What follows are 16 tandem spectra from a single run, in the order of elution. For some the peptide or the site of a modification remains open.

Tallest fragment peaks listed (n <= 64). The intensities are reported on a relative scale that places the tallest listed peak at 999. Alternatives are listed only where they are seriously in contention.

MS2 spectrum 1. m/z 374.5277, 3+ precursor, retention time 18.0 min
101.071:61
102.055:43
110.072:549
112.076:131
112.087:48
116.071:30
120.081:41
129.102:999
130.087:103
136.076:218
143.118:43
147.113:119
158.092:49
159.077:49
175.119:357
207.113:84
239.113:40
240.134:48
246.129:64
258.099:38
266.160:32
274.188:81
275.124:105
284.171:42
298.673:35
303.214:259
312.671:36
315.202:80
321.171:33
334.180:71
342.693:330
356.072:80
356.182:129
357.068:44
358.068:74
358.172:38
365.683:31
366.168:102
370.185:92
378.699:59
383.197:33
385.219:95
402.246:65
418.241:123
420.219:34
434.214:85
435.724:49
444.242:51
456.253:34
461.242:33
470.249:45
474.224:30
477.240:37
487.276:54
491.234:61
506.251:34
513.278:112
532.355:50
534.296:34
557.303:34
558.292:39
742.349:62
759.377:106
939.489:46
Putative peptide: AYKGGDQQVR
Confidence: 0.99
Chemical formula: C47H76N16O16
Bond coverage: 7 of 9
Peaks accounted for: 175.119 [y1], 274.188 [y2], 402.246 [y3], 759.377 [y7], 444.242 [y8^2], 420.219 [b4], 477.240 [b5], 474.224 [b9^2], 158.092 [y1-NH3], 385.219 [y3-NH3], 513.278 [y4-NH3], 742.349 [y7-NH3], 435.724 [y8-NH3^2], 207.113 [a2], 358.172 [internal-KGGD], 101.071 [imm(Q)], 112.087 [imm(R-NH3)], 136.076 [imm(Y)]

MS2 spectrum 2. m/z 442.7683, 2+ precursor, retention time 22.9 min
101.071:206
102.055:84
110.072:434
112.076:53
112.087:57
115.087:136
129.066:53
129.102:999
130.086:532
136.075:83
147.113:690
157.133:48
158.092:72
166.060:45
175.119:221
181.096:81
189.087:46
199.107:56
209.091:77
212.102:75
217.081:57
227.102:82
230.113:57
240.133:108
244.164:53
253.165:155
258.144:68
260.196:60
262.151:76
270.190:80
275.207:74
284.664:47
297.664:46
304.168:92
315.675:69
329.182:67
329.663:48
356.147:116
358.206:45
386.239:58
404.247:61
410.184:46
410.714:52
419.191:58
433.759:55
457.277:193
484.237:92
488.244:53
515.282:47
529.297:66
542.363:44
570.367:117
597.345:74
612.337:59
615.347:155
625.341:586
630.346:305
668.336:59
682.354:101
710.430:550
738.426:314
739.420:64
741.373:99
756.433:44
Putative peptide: LRPNSGIK
Confidence: 0.95
Chemical formula: C38H69N13O11
Bond coverage: 5 of 7
Protein: CD209 antigen-like protein B (Cd209b, Q8CJ91)
Peaks accounted for: 147.113 [y1], 260.196 [y2], 404.247 [y4], 615.347 [y6], 270.190 [b2], 284.664 [b5^2], 625.341 [b6], 738.426 [b7], 129.102 [y1-H2O], 130.086 [y1-NH3], 386.239 [y4-H2O], 253.165 [b2-NH3], 304.168 [b6-H2O^2], 597.345 [a6], 710.430 [a7], 433.759 [p-H2O^2], 240.133 [internal-SGI-H2O], 258.144 [internal-SGI], 112.087 [imm(R-NH3)]

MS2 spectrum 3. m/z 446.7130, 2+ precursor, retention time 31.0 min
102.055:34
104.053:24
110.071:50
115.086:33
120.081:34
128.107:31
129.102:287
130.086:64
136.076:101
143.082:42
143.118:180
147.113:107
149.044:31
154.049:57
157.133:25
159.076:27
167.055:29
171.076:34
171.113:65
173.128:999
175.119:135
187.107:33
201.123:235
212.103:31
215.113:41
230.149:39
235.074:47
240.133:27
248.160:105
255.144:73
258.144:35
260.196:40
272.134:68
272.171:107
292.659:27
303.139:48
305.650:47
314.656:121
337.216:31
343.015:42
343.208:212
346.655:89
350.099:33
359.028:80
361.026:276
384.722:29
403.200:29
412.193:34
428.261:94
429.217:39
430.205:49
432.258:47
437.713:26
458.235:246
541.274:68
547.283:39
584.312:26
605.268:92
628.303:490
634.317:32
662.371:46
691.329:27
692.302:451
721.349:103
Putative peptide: SLSM[Oxidation]DAPR
Confidence: 0.99
Chemical formula: C35H61N11O14S
Bond coverage: 7 of 7
Protein: Gamma-sarcoglycan (Sgcg, P82348)
Peaks accounted for: 175.119 [y1], 272.171 [y2], 343.208 [y3], 458.235 [y4], 605.268 [y5], 303.139 [y5^2], 692.302 [y6], 346.655 [y6^2], 403.200 [y7^2], 201.123 [b2], 255.144 [y2-NH3], 541.274 [y5-CH4SO], 628.303 [y6-CH4SO], 314.656 [y6-CH4SO^2], 173.128 [a2], 235.074 [internal-SM[Oxidation]], 350.099 [internal-SM[Oxidation]D], 104.053 [imm(M)]

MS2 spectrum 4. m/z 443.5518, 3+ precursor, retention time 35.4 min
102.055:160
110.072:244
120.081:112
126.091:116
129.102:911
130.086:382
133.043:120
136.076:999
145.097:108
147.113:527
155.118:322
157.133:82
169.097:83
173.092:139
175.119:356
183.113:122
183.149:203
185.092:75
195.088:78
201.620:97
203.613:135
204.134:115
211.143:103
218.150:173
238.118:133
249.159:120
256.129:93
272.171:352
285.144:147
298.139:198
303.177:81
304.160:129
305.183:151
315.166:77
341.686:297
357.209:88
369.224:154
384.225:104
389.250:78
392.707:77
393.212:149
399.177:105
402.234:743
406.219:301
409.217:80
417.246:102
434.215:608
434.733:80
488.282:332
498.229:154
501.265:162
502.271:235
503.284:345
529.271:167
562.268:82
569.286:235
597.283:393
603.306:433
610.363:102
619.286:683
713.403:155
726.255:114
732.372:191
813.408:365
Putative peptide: [Gln->pyro-Glu]-QKGHYIGC[Carbamidomethyl]PSAK
Confidence: 0.99
Chemical formula: C58H89N17O17S
Bond coverage: 8 of 11
Protein: Nebulin (Neb, A0A571BF58)
Peaks accounted for: 147.113 [y1], 218.150 [y2], 305.183 [y3], 402.234 [y4], 201.620 [y4^2], 562.268 [y5], 619.286 [y6], 732.372 [y7], 434.215 [b4], 597.283 [b5], 129.102 [y1-H2O], 130.086 [y1-NH3], 384.225 [y4-H2O], 406.219 [a4], 569.286 [a5], 238.118 [internal-PSA-H2O], 256.129 [internal-PSA], 110.072 [imm(H)], 133.043 [imm(C(cam))], 136.076 [imm(Y)]

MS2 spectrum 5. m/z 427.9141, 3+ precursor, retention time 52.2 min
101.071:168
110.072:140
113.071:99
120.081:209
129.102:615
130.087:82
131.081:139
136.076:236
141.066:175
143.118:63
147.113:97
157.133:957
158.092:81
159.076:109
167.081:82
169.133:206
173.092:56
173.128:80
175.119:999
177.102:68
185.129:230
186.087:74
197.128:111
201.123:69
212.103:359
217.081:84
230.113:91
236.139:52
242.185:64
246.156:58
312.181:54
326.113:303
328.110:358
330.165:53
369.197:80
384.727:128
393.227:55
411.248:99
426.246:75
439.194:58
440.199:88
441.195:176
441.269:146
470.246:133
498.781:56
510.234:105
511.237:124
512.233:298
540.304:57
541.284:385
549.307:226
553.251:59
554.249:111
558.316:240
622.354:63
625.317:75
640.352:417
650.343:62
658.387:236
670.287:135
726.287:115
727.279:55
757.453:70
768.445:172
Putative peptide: ALTDIKVATGHR
Confidence: 0.99
Chemical formula: C55H96N18O17
Bond coverage: 10 of 11
Protein: Synaptophysin-like protein 1 (Sypl1, O09117)
Peaks accounted for: 175.119 [y1], 312.181 [y2], 369.197 [y3], 470.246 [y4], 541.284 [y5], 640.352 [y6], 768.445 [y7], 384.727 [y7^2], 441.269 [y8^2], 498.781 [y9^2], 549.307 [y10^2], 185.129 [b2], 158.092 [y1-NH3], 540.304 [y10-H2O^2], 157.133 [a2], 131.081 [internal-TG-CO], 141.066 [internal-TG-H2O], 159.076 [internal-TG], 173.092 [internal-AT], 212.103 [internal-ATG-H2O], 217.081 [internal-TD], 230.113 [internal-ATG], 242.185 [internal-IK], 330.165 [internal-LTD], 110.072 [imm(H)]

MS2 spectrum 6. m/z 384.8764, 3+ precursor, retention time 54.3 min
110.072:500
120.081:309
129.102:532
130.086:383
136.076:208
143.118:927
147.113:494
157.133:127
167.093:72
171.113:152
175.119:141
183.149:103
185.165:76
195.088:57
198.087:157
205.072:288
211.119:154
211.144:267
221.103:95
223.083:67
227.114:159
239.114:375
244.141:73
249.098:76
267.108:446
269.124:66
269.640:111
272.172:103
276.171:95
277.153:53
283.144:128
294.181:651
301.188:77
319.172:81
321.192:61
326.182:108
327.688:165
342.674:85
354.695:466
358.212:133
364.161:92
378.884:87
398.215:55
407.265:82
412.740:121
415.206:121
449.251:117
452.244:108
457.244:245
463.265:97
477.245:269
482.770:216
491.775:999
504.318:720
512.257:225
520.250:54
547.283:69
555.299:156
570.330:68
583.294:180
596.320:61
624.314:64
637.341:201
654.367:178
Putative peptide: SRPGNALYFK
Confidence: 0.99
Chemical formula: C53H81N15O14
Bond coverage: 7 of 9
Protein: Delta-sarcoglycan (Sgcd, P82347)
Peaks accounted for: 147.113 [y1], 294.181 [y2], 457.244 [y3], 570.330 [y4], 244.141 [b2], 398.215 [b4], 512.257 [b5], 583.294 [b6], 129.102 [y1-H2O], 130.086 [y1-NH3], 276.171 [y2-H2O], 277.153 [y2-NH3], 227.114 [b2-NH3], 283.144 [b6-H2O^2], 555.299 [a6], 269.124 [internal-PGN], 120.081 [imm(F)], 136.076 [imm(Y)]

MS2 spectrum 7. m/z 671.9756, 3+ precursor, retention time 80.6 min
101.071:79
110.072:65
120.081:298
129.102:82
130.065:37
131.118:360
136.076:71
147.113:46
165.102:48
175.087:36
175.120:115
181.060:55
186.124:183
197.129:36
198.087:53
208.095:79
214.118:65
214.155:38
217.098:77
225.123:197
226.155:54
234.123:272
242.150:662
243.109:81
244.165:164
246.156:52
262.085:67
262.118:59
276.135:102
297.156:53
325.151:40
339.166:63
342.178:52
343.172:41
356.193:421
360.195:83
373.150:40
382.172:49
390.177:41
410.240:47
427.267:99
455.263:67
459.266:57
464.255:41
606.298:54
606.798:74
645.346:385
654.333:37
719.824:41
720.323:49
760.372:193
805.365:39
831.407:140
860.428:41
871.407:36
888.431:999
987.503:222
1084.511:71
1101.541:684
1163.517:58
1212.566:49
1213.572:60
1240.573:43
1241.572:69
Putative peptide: NFQSVFQTQEGHM[Oxidation]GYPK
Confidence: 0.99
Chemical formula: C89H128N24O28S
Bond coverage: 7 of 16
Protein: Protein phosphatase 1 regulatory subunit 3A (Ppp1r3a, Q99MR9)
Peaks accounted for: 147.113 [y1], 244.165 [y2], 805.365 [y7], 1163.517 [y10], 719.824 [y12^2], 262.118 [b2], 390.177 [b3], 129.102 [y1-H2O], 226.155 [y2-H2O], 373.150 [b3-NH3], 234.123 [a2], 101.071 [imm(Q)], 110.072 [imm(H)], 120.081 [imm(F)], 136.076 [imm(Y)], 720.323 [y12^2 isotope]

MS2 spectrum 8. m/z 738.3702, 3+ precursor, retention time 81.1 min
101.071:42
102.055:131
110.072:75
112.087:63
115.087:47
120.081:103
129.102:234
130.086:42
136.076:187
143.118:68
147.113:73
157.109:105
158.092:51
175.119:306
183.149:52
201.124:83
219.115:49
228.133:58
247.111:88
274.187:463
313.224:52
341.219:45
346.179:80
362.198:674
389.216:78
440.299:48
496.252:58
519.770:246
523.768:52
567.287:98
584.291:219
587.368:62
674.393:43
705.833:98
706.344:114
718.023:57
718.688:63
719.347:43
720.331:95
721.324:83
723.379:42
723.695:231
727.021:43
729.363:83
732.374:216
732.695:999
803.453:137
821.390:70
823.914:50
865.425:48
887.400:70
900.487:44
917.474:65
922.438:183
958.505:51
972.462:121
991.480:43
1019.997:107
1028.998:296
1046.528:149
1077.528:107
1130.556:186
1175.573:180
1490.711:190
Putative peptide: RIGIFSENEEVTDRAYTGR
Confidence: 0.99
Chemical formula: C94H149N29O33
Bond coverage: 14 of 18
Protein: Sarcoplasmic/endoplasmic reticulum calcium ATPase 1 (Atp2a1, Q8R429)
Peaks accounted for: 175.119 [y1], 496.252 [y4], 567.287 [y5], 723.379 [y6], 362.198 [y6^2], 519.770 [y9^2], 584.291 [y10^2], 705.833 [y12^2], 887.400 [y15^2], 972.462 [y17^2], 1028.998 [y18^2], 440.299 [b4], 587.368 [b5], 674.393 [b6], 803.453 [b7], 917.474 [b8], 1046.528 [b9], 523.768 [b9^2], 1175.573 [b10], 1490.711 [b13], 823.914 [b14^2], 991.480 [b17^2], 1019.997 [b18^2], 157.109 [y1-H2O], 158.092 [y1-NH3], 821.390 [y7-NH3], 922.438 [y8-NH3], 732.374 [p-H2O^3], 732.695 [p-NH3^3], 201.124 [internal-VT], 102.055 [imm(E)], 112.087 [imm(R-NH3)], 120.081 [imm(F)], 136.076 [imm(Y)]

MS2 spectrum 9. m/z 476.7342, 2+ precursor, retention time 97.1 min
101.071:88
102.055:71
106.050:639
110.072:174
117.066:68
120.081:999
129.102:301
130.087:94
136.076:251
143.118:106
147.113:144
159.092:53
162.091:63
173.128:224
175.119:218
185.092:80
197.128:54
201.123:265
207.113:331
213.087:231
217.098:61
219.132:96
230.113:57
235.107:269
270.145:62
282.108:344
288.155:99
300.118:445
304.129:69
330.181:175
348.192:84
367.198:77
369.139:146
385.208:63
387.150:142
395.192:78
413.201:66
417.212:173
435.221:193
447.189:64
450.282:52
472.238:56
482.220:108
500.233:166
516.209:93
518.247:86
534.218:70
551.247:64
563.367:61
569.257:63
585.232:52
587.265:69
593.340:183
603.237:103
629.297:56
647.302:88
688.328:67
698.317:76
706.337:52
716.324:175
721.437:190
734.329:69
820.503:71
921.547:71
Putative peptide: FSISPDSLS
Confidence: 0.99
Chemical formula: C42H65N9O16
Bond coverage: 6 of 8
Protein: ATP-sensitive inward rectifier potassium channel 11 (Kcnj11, Q61743)
Peaks accounted for: 106.050 [y1], 219.132 [y2], 518.247 [y5], 235.107 [b2], 348.192 [b3], 435.221 [b4], 647.302 [b6], 734.329 [b7], 201.123 [y2-H2O], 288.155 [y3-H2O], 500.233 [y5-H2O], 587.265 [y6-H2O], 217.098 [b2-H2O], 330.181 [b3-H2O], 417.212 [b4-H2O], 629.297 [b6-H2O], 716.324 [b7-H2O], 207.113 [a2], 706.337 [a7], 185.092 [internal-SP], 213.087 [internal-PD], 282.108 [internal-SPD-H2O], 300.118 [internal-SPD], 385.208 [internal-SISP], 387.150 [internal-SPDS], 413.201 [internal-ISPD], 120.081 [imm(F)]

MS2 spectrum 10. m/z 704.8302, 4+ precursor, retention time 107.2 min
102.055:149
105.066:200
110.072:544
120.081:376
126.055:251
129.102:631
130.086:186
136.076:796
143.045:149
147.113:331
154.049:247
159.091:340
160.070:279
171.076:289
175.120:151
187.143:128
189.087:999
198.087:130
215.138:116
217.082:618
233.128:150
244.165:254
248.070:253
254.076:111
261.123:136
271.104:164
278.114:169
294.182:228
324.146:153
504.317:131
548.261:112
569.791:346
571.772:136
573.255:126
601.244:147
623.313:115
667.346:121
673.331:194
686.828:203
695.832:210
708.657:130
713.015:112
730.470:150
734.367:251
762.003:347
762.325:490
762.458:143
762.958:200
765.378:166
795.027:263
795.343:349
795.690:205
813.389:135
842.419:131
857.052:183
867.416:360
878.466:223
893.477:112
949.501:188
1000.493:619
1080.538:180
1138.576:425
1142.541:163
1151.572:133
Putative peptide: SEYNWHPESEVLGHAMSKPEDVFK
Confidence: 0.90
Chemical formula: C126H182N32O40S
Bond coverage: 10 of 23
Protein: Protein phosphatase 1 regulatory subunit 3A (Ppp1r3a, Q99MR9)
Peaks accounted for: 147.113 [y1], 294.182 [y2], 734.367 [y6], 949.501 [y8], 1080.538 [y9], 1151.572 [y10], 673.331 [y12^2], 1000.493 [y18^2], 713.015 [y19^3], 867.416 [y22^3], 217.082 [b2], 129.102 [y1-H2O], 130.086 [y1-NH3], 189.087 [a2], 278.114 [internal-YN], 324.146 [internal-WH], 102.055 [imm(E)], 110.072 [imm(H)], 120.081 [imm(F)], 136.076 [imm(Y)], 159.091 [imm(W)]

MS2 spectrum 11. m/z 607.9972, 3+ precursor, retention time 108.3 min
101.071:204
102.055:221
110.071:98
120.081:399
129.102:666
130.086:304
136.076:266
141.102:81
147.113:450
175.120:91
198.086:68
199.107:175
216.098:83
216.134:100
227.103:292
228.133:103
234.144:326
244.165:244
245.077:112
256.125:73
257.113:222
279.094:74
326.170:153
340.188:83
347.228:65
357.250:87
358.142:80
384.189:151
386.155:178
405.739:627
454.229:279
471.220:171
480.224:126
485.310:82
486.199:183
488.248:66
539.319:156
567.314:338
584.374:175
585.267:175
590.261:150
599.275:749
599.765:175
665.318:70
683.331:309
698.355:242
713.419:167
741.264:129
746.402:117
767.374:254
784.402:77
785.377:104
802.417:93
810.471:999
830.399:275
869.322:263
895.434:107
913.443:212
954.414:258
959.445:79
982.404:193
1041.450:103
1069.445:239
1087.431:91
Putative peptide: LPEMQVSQVPEVQLPK
Confidence: 0.98
Chemical formula: C81H136N20O25S
Bond coverage: 12 of 15
Protein: Periaxin (Prx, O55103)
Peaks accounted for: 147.113 [y1], 244.165 [y2], 357.250 [y3], 485.310 [y4], 584.374 [y5], 713.419 [y6], 810.471 [y7], 405.739 [y7^2], 340.188 [b3], 471.220 [b4], 698.355 [b6], 785.377 [b7], 913.443 [b8], 129.102 [y1-H2O], 130.086 [y1-NH3], 767.374 [b7-H2O], 895.434 [b8-H2O], 326.170 [internal-VPE], 358.142 [internal-PEM], 454.229 [internal-QVPE], 486.199 [internal-PEMQ], 567.314 [internal-PEVQL], 585.267 [internal-PEMQV], 101.071 [imm(Q)], 102.055 [imm(E)]

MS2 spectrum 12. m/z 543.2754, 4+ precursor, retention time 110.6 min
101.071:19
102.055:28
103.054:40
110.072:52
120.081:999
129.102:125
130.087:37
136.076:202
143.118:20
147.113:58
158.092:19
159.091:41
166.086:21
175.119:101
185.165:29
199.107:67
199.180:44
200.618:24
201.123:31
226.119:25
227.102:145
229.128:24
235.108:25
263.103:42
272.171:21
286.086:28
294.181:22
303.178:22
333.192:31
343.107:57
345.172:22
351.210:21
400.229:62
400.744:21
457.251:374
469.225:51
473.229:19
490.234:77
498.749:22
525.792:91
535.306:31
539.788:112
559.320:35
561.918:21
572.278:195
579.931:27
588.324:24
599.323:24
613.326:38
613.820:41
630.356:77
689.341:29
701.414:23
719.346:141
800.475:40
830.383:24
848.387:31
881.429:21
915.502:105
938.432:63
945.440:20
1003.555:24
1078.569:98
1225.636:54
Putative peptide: ILHSHLVDYFPEFDGPQR
Confidence: 0.99
Chemical formula: C101H144N26O28
Bond coverage: 13 of 17
Protein: Guanine nucleotide-binding protein subunit alpha-11 (Gna11, P21278)
Peaks accounted for: 175.119 [y1], 303.178 [y2], 400.229 [y3], 200.618 [y3^2], 457.251 [y4], 229.128 [y4^2], 572.278 [y5], 719.346 [y6], 848.387 [y7], 945.440 [y8], 473.229 [y8^2], 588.324 [b5], 701.414 [b6], 351.210 [b6^2], 800.475 [b7], 400.744 [b7^2], 915.502 [b8], 1078.569 [b9], 539.788 [b9^2], 1225.636 [b10], 613.326 [b10^2], 158.092 [y1-NH3], 830.383 [y7-H2O], 199.180 [a2], 199.107 [internal-PE-CO], 226.119 [internal-PQ], 227.102 [internal-PE], 235.108 [internal-FD-CO], 263.103 [internal-FD], 101.071 [imm(Q)], 102.055 [imm(E)], 110.072 [imm(H)], 120.081 [imm(F)], 136.076 [imm(Y)]

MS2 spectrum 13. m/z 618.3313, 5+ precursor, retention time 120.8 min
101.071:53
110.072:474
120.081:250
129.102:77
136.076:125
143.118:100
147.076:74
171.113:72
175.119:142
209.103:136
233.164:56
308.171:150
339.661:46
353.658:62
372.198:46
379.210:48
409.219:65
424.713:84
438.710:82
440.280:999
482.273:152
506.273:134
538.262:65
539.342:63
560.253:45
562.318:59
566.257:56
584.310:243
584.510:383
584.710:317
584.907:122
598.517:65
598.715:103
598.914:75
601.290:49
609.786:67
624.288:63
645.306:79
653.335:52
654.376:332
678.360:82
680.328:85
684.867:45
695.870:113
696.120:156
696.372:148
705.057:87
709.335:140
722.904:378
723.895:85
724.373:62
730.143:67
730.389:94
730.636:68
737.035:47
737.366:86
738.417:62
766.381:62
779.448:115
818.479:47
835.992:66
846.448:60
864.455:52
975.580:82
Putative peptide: VAHALC[Carbamidomethyl]SHVDQAQLLHALEDARLPGPLR
Confidence: 0.99
Chemical formula: C134H219N43O39S
Bond coverage: 15 of 27
Protein: Ryanodine receptor 1 (Ryr1, E9PZQ0)
Peaks accounted for: 175.119 [y1], 440.280 [y8^2], 562.318 [y10^2], 654.376 [y12^2], 722.904 [y13^2], 482.273 [y13^3], 779.448 [y14^2], 835.992 [y15^2], 705.057 [y19^3], 584.310 [y26^5], 598.517 [y27^5], 171.113 [b2], 308.171 [b3], 379.210 [b4], 438.710 [b8^2], 609.786 [b11^2], 645.306 [b12^2], 709.335 [b13^2], 737.035 [b20^3], 143.118 [a2], 209.103 [internal-AH], 101.071 [imm(Q)], 110.072 [imm(H)], 584.510 [y26^5 isotope], 584.710 [y26^5 2nd isotope], 584.907 [y26^5 3rd isotope], 598.715 [y27^5 isotope], 598.914 [y27^5 2nd isotope], 737.366 [b20^3 isotope]

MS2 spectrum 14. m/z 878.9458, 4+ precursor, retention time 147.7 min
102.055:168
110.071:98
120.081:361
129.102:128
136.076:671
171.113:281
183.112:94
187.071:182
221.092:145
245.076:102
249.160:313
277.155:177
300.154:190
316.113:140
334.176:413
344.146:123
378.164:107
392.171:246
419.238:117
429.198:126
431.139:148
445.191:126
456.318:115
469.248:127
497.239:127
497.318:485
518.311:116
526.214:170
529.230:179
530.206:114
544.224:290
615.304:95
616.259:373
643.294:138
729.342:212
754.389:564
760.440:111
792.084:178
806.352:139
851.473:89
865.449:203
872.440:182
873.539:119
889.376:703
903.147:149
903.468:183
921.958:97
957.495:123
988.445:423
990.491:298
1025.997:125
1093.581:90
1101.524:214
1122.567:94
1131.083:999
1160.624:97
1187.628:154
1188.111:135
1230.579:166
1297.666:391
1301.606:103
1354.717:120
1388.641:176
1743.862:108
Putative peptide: LGEEDVYIGYLPLAHVLELSAELVC[Carbamidomethyl]LSHGC[Carbamidomethyl]R
Confidence: 0.99
Chemical formula: C156H246N40O48S2
Bond coverage: 23 of 30
Protein: Fatty acid CoA ligase Acsl3 (Acsl3, Q9CZW4)
Peaks accounted for: 392.171 [y3], 529.230 [y4], 616.259 [y5], 729.342 [y6], 889.376 [y7], 445.191 [y7^2], 988.445 [y8], 1101.524 [y9], 1230.579 [y10], 1301.606 [y11], 1388.641 [y12], 1743.862 [y15], 872.440 [y15^2], 921.958 [y16^2], 990.491 [y17^2], 1025.997 [y18^2], 1131.083 [y20^2], 754.389 [y20^3], 1187.628 [y21^2], 792.084 [y21^3], 1297.666 [y23^2], 865.449 [y23^3], 903.147 [y24^3], 957.495 [y25^3], 171.113 [b2], 300.154 [b3], 429.198 [b4], 544.224 [b5], 643.294 [b6], 806.352 [b7], 1122.567 [y20-NH3^2], 526.214 [b5-H2O], 187.071 [internal-GE], 221.092 [internal-GY], 245.076 [internal-ED], 249.160 [internal-YI-CO], 277.155 [internal-YI], 316.113 [internal-GEE], 334.176 [internal-YIG], 344.146 [internal-EDV], 378.164 [internal-DVY], 419.238 [internal-PLAH], 431.139 [internal-GEED], 497.239 [internal-YIGY], 518.311 [internal-PLAHV], 102.055 [imm(E)], 110.071 [imm(H)], 136.076 [imm(Y)]

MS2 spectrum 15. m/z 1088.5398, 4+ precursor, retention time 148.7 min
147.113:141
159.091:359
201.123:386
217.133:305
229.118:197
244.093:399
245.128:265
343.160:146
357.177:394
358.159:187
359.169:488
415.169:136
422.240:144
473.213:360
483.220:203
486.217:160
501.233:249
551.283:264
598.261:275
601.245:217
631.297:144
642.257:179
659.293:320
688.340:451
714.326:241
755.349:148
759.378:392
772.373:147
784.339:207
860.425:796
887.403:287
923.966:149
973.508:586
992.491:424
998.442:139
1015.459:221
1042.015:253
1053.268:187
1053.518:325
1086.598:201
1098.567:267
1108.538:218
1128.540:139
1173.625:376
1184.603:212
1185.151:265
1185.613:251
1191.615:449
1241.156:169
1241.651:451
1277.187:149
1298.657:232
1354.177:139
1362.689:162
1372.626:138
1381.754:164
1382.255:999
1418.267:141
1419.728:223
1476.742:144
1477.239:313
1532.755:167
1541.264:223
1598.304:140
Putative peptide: AAPFNNWLDGAIEDLQDVWLVHSVEETQSLLTAHEQFK
Confidence: 0.99
Chemical formula: C197H292N50O62
Bond coverage: 18 of 37
Protein: Alpha-actinin-3 (Actn3, O88990)
Peaks accounted for: 147.113 [y1], 422.240 [y3], 551.283 [y4], 688.340 [y5], 759.378 [y6], 860.425 [y7], 973.508 [y8], 1086.598 [y9], 1173.625 [y10], 923.966 [y16^2], 992.491 [y17^2], 1042.015 [y18^2], 1098.567 [y19^2], 1191.615 [y20^2], 1298.657 [y22^2], 1362.689 [y23^2], 1476.742 [y25^2], 1541.264 [y26^2], 1354.177 [y23-NH3^2], 1532.755 [y26-NH3^2], 598.261 [b6-NH3], 784.339 [b7-NH3], 201.123 [internal-SL], 217.133 [internal-PF-CO], 229.118 [internal-LD], 244.093 [internal-QD], 245.128 [internal-PF], 343.160 [internal-QDV], 357.177 [internal-DLQ], 358.159 [internal-IED], 359.169 [internal-PFN], 473.213 [internal-PFNN], 486.217 [internal-EDLQ], 659.293 [internal-PFNNW], 772.373 [internal-PFNNWL], 159.091 [imm(W)], 1477.239 [y25^2 isotope]

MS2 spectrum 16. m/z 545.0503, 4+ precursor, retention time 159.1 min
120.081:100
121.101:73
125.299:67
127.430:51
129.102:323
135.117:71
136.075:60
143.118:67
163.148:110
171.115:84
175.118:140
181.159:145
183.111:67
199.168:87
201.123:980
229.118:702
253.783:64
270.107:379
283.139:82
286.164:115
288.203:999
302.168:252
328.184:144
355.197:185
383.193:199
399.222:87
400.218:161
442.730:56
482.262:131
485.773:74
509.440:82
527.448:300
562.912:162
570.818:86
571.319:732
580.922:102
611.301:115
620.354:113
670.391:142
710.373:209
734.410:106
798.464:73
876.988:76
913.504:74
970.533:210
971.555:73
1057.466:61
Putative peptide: DIVPGDIVEVAVGDKVPADIR
Confidence: 0.50
Could also be: DIVPGDIVEVAVGDKVPADLR (prob. 0.50)
The I/L forms fit the peaks equally well.
Peaks accounted for (top candidate): 175.118 [y1], 288.203 [y2], 571.319 [y5], 286.164 [y5^2], 670.391 [y6], 913.504 [y8], 970.533 [y9], 485.773 [y9^2], 570.818 [y11^2], 620.354 [y12^2], 734.410 [y14^2], 876.988 [y17^2], 229.118 [b2], 328.184 [b3], 482.262 [b5], 710.373 [b7], 201.123 [a2], 270.107 [internal-PGD], 383.193 [internal-PGDI], 399.222 [internal-VEVA], 400.218 [internal-VGDK], 611.301 [internal-PGDIVE]

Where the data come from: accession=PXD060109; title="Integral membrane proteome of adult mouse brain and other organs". Sample from Mus musculus. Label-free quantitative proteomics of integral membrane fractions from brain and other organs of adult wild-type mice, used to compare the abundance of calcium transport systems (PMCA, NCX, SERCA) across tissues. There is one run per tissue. Conditions of this sample: genotype: wild type; material: skeletal muscle; extract: integral membrane fraction (carbonate-extracted); time: adult. The peptides come from proteins digested with trypsin.